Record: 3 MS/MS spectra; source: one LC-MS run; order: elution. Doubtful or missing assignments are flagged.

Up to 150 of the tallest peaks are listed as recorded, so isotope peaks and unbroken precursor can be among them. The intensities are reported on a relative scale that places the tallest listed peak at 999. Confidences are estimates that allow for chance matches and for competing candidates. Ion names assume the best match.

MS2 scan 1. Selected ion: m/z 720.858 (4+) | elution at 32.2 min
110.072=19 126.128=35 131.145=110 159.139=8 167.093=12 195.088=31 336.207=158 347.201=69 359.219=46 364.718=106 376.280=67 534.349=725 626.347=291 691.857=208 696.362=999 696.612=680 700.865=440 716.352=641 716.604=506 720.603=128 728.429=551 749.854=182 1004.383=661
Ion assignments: 376.280 y1 +K[+229.1629]; 534.349 y3 +GT; 336.207 y4(2+) +H; 728.429 y5 +G; 364.718 y5(2+); 691.857 y10(2+); 626.347 y12(3+) +K[+229.1629]H; 359.219 b1 +[+229.1629]-E; 1004.383 b6; 749.854 b8(2+) +K[+229.1629]H; 696.362 precursor-H3PO4(4+); 716.352 precursor-H2O(4+); 716.604 precursor-NH3(4+); 167.093 int(HG-CO); 195.088 int(HG); 110.072 imm H; 126.128 tag reporter; 131.145 tag reporter; 696.612 precursor-H3PO4(4+)+i
Leading candidate: [+229.1629]-EAEY[+79.9663]SDK[+229.1629]HGQY[+79.9663]LIGHGTK[+229.1629] [good, 85%]
PTMs: a TMT 6/10/11-plex tag on the N-terminus, phosphorylation on Y4, a TMT 6/10/11-plex tag on K7, phosphorylation on Y11 and a TMT 6/10/11-plex tag on K18
Molecular formula: C113[13C]12H195N28[15N]3O42P2
Bond coverage: 7 of 17
Protein: Ephrin type-B receptor 4 (EPHB4, P54760)
Residues the ladder does not order: A2-D6, K7-H8, G9-I13, G16-T17

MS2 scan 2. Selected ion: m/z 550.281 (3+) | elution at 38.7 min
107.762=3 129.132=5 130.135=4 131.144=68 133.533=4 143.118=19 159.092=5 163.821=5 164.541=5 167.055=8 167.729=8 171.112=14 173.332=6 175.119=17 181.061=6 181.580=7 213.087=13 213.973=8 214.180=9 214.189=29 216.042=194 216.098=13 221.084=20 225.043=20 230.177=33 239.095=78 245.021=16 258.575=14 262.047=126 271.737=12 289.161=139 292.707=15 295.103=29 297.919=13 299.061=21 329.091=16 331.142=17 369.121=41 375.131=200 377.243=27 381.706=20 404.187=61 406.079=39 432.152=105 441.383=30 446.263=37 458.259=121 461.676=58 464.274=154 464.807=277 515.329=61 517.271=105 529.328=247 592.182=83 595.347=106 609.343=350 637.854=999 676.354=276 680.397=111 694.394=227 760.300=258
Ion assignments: 262.047 y1 +Y[+79.9663]; 375.131 y2 +L; 432.152 y3 +G; 592.182 y4 +C[+57.0215]; 458.259 b2 +[+229.1629]-NN; 464.807 b4(2+) +LK[+229.1629]; 529.328 b5(2+) +E; 609.343 b6(2+) +C[+57.0215]; 637.854 b7(2+) +G; 694.394 b8(2+) +L; 143.118 int(GL-CO); 171.112 int(GL); 331.142 int(C[+57.0215]GL); 216.042 imm Y(ph); 129.132 tag reporter; 130.135 tag reporter; 131.144 tag reporter
Leading candidate: [+229.1629]-NNLK[+229.1629]EC[+57.0215]GLY[+79.9663] [good, 95%]
PTMs: a TMT 6/10/11-plex tag on the N-terminus, a TMT 6/10/11-plex tag on K4, carbamidomethylation on C6 and phosphorylation on Y9
Molecular formula: C63[13C]8H116N15[15N]2O23PS
Bond coverage: 6 of 8
Protein: Guanine nucleotide-binding protein G(i) subunit alpha-3 (GNAI3, P08754)
Residues the ladder does not order: N1-N2, L3-K4

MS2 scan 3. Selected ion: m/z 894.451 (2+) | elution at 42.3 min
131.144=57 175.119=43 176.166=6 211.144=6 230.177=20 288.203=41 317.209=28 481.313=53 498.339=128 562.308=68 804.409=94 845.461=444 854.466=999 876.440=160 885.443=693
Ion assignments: 175.119 y1 +R; 288.203 y2 +L; 498.339 y4 +PL; 562.308 b4; 804.409 b7 +GGQ; 481.313 y4-NH3; 845.461 precursor-H3PO4(2+); 885.443 precursor-H2O(2+); 211.144 int(PL); 131.144 tag reporter
Leading candidate: [+229.1629]-SSSAGGQGSY[+79.9663]VPLLR [fair, 70%]; [+229.1629]-SSSAGGQGS[+79.9663]YVPLLR [speculative, 20%]
The fragments leave the site open.
Protein: Lipolysis-stimulated lipoprotein receptor (LSR, Q86X29)

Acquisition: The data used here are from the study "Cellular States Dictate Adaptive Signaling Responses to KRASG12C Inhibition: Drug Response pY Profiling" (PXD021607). The sample was taken from Homo sapiens. The study asks how KRAS G12C mutant lung cancer cell lines adapt their signaling after short-term treatment with the covalent KRAS G12C inhibitor ARS-1620. Phosphotyrosine peptides from untreated and treated cell lines were enriched, TMT-multiplexed and profiled to compare signaling between epithelial and mesenchymal subtypes. Conditions of this sample: material: KRAS G12C lung cancer cell lines; genotype: KRAS G12C; extract: phosphotyrosine peptide enrichment (anti-pY-1000 and IMAC). Enzymatic digestion was performed using trypsin. Mass spectrometer: Q Exactive.